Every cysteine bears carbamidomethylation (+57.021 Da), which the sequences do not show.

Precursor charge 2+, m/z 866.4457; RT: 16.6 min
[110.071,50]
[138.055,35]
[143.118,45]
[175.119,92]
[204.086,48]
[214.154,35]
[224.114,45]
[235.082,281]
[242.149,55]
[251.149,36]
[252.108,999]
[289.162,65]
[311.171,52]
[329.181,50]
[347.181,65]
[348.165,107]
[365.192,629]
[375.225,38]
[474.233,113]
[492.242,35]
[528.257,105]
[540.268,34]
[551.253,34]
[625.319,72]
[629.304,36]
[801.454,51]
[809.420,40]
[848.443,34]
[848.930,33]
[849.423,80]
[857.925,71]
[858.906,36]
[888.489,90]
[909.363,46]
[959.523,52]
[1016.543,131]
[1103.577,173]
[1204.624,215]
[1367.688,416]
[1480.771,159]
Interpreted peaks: 175.119 -> y1 +R, 801.454 -> y8, 888.489 -> y9 +S, 959.523 -> y10 +A, 1016.543 -> y11 +G, 1103.577 -> y12 +S, 1204.624 -> y13 +T, 1367.688 -> y14 +Y, 1480.771 -> y15 +I, 809.420 -> y16^2 +H, 252.108 -> b2 +NH, 365.192 -> b3 +I, 528.257 -> b4 +Y, 629.304 -> b5 +T, 235.082 -> b2-NH3, 347.181 -> b3-H2O, 348.165 -> b3-NH3, 224.114 -> a2, 857.925 -> parent-NH3^2, 242.149 -> internal-AAV, 251.149 -> internal-HI, 110.071 -> imm. H
Proposed sequence: NHIYTSGASGTNAAVIR (confidence 0.99)
Share of listed intensity explained: 82%
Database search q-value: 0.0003
Precursor neutral mass: 1730.877 Da

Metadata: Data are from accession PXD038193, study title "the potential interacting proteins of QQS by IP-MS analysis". Material from Arabidopsis thaliana was analysed. Conditions of this sample: material: anthers; time: flower stage 12-15; genotype: wild type; extract: anti-FLAG immunoprecipitation. enzyme=trypsin. Spectra were acquired by HCD fragmentation; the instrument was LTQ.